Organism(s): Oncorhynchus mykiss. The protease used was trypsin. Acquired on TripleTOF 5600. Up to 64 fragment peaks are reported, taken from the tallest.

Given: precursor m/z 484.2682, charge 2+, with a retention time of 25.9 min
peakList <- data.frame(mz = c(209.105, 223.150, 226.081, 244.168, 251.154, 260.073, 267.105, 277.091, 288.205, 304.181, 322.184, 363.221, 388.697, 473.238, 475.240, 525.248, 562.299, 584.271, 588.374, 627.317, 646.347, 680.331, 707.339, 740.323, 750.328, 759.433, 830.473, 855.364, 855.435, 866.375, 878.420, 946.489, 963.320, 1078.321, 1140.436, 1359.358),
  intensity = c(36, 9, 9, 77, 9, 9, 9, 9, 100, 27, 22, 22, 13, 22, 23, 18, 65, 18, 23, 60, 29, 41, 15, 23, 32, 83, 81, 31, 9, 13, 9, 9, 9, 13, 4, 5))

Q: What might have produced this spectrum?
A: HALVGSDIR
Assignment confidence: 98%

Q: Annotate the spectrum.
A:
- 209.105: b2+
- 288.205: y2+
- 304.181: b3-H2O+
- 322.184: b3+
- 473.238: y4-NH3+
- 646.347: y6+
- 680.331: b7+
- 759.433: y7+
- 830.473: y8+

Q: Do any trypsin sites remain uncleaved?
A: Missed cleavages: none.